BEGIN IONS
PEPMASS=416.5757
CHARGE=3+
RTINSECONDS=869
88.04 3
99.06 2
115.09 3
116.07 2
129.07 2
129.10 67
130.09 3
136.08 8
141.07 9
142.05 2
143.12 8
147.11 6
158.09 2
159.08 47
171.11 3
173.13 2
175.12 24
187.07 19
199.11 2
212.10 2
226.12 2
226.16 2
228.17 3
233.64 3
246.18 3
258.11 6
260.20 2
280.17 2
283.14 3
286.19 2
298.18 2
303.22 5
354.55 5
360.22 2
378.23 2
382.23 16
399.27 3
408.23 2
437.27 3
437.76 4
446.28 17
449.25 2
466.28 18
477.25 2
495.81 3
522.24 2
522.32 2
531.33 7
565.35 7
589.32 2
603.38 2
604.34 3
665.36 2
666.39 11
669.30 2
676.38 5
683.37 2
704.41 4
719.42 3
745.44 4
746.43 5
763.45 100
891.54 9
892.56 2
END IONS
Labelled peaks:
763.45 y6
159.08 a2
175.12 y1
187.07 b2
466.28 y3
446.28 y7^2
382.23 y6^2
666.39 y5
891.54 y7
143.12 int AV-CO
136.08 Imm-Y
565.35 y4
531.33 y9^2
258.11 b3
354.55 y9^3
303.22 y2
746.43 y6-NH3
745.44 y6-H2O
437.76 y7-NH3^2
437.27 y7-H2O^2
228.17 int VK
171.11 int AV
88.04 a1
233.64 y3^2
495.81 y8^2
449.25 y3-NH3
378.23 y10^3
683.37 b7
158.09 y1-NH3
298.18 int PTV
199.11 int PT
226.16 int KP
665.36 b7-H2O
522.32 y9-H2O^2
286.19 y2-NH3
280.17 int PTV-H2O
Best hit: DAAVKPTVYKR
Match probability: 99%
Alternatives: -
Calculated mass: 1246.7034 Da | Error: +1.5 ppm | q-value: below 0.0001 | Source protein: Proliferation-associated protein 2G4, putative (TGME49_279390, S8GGC0)

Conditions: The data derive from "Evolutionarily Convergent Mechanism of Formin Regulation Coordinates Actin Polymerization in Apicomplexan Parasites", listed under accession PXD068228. The biological material was derived from Toxoplasma gondii ME49. Experimental condition: strain: ME49; extract: in-gel tryptic digest. Protease: trypsin. The instrument was Orbitrap Eclipse.